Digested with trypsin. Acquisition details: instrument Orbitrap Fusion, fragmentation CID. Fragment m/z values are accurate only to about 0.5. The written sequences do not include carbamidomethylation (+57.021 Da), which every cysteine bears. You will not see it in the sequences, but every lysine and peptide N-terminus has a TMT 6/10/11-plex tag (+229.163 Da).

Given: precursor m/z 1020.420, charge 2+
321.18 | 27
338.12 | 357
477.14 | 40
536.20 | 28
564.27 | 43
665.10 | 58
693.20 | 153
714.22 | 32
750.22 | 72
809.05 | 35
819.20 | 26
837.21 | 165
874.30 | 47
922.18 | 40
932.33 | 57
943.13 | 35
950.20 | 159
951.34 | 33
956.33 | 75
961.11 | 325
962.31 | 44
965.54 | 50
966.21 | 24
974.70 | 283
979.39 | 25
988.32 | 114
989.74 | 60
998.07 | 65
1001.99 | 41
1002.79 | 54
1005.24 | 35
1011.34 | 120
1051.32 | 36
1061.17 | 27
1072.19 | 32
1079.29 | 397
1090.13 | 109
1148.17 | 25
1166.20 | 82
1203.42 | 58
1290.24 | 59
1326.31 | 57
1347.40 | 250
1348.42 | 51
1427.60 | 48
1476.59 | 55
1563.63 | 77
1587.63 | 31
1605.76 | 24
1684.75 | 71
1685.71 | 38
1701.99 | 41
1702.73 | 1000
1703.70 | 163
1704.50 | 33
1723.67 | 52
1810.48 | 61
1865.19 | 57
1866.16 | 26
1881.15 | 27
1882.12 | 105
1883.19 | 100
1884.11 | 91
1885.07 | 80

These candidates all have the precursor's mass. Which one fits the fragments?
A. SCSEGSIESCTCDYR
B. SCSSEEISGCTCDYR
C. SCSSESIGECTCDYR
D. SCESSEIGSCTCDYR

A, sequence SCSEGSIESCTCDYR.

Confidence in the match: 0.99
What each peak is:
ion	m/z
b13	1702.73
b8	1079.29
y2	338.12
y7	961.11
y11	1347.40
b6	837.21
b13+i	1703.70
b7	950.20
b4	693.20
p-H2O^2	1011.34
y8	1090.13
b9	1166.20
y13	1563.63
b5	750.22
y10	1290.24
y9	1203.42
b10	1326.31
b7-H2O	932.33
y12	1476.59
y14	1723.67
y11+i	1348.42
b11	1427.60
y6	874.30
y7+i	962.31
b3	564.27
b2	477.14
a8	1051.32
y7-H2O	943.13
b7+i	951.34
y5	714.22
y8-H2O	1072.19
b12	1587.63
a3	536.20
b6-H2O	819.20